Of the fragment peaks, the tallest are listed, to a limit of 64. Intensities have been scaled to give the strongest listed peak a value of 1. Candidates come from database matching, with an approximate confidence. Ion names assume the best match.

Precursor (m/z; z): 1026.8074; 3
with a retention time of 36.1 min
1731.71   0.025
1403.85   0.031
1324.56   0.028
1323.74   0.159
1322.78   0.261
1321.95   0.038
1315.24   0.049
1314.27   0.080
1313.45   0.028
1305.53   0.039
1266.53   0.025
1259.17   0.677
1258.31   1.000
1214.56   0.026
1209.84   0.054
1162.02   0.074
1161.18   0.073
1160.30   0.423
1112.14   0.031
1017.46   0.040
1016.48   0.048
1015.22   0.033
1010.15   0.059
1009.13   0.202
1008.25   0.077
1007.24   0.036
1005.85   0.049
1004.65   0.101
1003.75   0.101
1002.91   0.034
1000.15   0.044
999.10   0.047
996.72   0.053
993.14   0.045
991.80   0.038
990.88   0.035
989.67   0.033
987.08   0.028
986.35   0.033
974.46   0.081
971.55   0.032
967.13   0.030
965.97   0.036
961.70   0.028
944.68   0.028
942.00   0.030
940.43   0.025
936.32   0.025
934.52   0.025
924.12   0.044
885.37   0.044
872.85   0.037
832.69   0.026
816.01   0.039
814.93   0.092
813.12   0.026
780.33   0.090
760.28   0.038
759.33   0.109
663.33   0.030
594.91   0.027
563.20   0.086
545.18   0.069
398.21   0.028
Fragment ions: 1258.31 is y23++; 1160.30 is y21++; 1322.78 is y24++; 759.33 is b8; 780.33 is y7; 563.20 is b6; 545.18 is b6-H2O; 760.28 is b8 isotope; 1403.85 is b27++; 1214.56 is b12-H2O
ID: SAAGFEPVPEC(+57.02)SDGAIHSWAVEGPQPEPR with an M+1 precursor (prob. 85%) or another sequence or form (prob. 15%)
Molecular formula: C134H197N37O45S
Matched intensity: 40%
Backbone bonds with an ion: 5 of 28
Protein: Desmoglein-1 (DSG1, Q02413)
Taxon: Homo sapiens
Neutral mass: 3077.400 Da (M+1 peak)
Order taken from the database: S1-F5, P7-V8, P9-E22, G23-E27, P28-R29

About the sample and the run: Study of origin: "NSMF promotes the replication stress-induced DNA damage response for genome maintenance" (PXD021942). The sample material stems from Homo sapiens. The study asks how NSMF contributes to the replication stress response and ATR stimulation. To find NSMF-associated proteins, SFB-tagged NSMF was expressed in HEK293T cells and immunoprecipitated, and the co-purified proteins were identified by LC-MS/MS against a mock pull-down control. Enzyme used for proteolysis: trypsin. Setup: Orbitrap Fusion Lumos, CID. Fragment m/z values are accurate only to about 0.5.